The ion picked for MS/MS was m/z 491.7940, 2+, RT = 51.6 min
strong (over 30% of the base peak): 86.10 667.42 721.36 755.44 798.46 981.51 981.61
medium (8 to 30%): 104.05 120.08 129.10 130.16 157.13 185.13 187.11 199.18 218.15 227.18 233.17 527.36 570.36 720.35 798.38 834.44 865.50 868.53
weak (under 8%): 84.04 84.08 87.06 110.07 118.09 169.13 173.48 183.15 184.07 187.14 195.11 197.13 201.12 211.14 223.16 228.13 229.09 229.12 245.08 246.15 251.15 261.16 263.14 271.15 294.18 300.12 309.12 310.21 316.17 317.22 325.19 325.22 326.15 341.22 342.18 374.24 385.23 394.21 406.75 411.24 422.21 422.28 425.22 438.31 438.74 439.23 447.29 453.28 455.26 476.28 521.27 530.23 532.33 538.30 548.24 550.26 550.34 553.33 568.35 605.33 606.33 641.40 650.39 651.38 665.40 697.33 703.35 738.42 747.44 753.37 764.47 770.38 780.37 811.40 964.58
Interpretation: ALMPPVKQV
Confidence: 99%
Not ruled out: nothing close
Monoisotopic mass: 981.5681 Da | Bond coverage: 6 of 8 | Protein match: Rho GTPase-activating protein 12 (ARHGAP12, Q8IWW6) | Location: 76-84 | Observed mass: 981.573 Da | Residues whose order the peaks leave open: A1-L2, P5-V6
Matched peaks: 84.04 imm Q-NH3 | 84.08 imm K-NH3 | 86.10 imm L/I | 104.05 imm M | 118.09 y(1) | 157.13 a(2) | 185.13 b(2) | 228.13 y(2)-H2O | 229.12 y(2)-NH3 | 246.15 y(2) | 294.18 PPV internal | 316.17 b(3) | 325.22 PVK internal | 374.24 y(3) | 422.28 PPVK internal | 425.22 MPPV internal | 453.28 PVKQ internal | 550.34 PPVKQ internal | 570.36 y(5) | 650.39 y(6)-NH3 | 667.42 y(6) | 798.46 y(7) | 865.50 b(8)
Likely also present: ILNNPIVKA, 2+, precursor 491.31. Ions: 218.15 y(2) | 227.18 b(2) | 317.22 y(3) | 341.22 b(3) | 455.26 b(4) | 527.36 y(5) | 641.40 y(6) | 665.40 b(6) | 755.44 y(7) | 764.47 b(7) | 868.53 y(8)

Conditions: Sample species: Homo sapiens. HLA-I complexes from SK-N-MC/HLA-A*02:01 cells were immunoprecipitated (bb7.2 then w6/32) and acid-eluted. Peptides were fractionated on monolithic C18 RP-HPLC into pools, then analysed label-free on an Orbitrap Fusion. Conditions of this sample: run type: fraction series; strain: SK-N-MC expressing HLA-A*02:01; material: cells; health: Ewing sarcoma; treatment: untreated; extract: HLA class I peptides (bb7.2 immunoprecipitation); fraction: 7. No enzymatic digestion preceded the measurement of these peptides. The data come from Orbitrap Fusion.